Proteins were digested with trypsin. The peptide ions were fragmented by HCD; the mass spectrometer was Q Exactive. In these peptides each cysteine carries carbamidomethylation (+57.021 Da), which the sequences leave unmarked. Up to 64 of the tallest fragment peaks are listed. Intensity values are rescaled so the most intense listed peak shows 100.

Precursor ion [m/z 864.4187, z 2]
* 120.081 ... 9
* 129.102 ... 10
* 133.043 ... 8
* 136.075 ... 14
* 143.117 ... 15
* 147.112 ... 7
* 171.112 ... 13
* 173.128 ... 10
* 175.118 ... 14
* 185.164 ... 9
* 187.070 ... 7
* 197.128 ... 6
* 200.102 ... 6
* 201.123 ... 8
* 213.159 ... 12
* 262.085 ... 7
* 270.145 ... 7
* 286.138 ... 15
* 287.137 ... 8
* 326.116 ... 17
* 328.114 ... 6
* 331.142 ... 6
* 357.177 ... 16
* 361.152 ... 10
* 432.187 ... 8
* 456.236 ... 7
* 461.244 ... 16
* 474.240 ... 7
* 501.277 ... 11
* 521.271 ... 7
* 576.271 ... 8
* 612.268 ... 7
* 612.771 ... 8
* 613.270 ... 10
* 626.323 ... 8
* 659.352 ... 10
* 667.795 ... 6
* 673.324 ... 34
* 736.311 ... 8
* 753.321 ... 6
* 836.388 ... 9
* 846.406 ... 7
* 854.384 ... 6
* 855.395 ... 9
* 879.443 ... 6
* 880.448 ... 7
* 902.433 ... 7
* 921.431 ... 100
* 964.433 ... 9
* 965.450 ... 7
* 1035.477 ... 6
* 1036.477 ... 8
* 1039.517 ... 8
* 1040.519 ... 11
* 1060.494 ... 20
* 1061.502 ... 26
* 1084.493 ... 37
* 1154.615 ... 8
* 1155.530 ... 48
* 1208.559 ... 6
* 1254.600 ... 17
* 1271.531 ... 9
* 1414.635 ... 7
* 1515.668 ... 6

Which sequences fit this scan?
1) VLTCVAYPTSDCTIK, 0.99

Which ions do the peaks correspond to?
y8	921.431
y10	1155.530
y9	1084.493
y11	1254.600
PTS internal	286.138
imm(Y)	136.075
b2	213.159
y1-H2O	129.102
TCV internal	361.152
a2	185.164
TCVA internal	432.187
imm(C(cam))	133.043
b4	474.240
y1	147.112
y4	521.271
y12	1414.635
y13	1515.668
CVA internal	331.142

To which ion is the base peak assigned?
m/z 921.431 is labelled y8, which refers to the last 8 residues (PTSDCTIK), charge 1+.

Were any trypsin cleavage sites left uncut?
It has none.

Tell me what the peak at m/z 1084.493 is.
Ion: y9. m/z: 1084.493. Corresponds to the last 9 residues (YPTSDCTIK), charge 1+.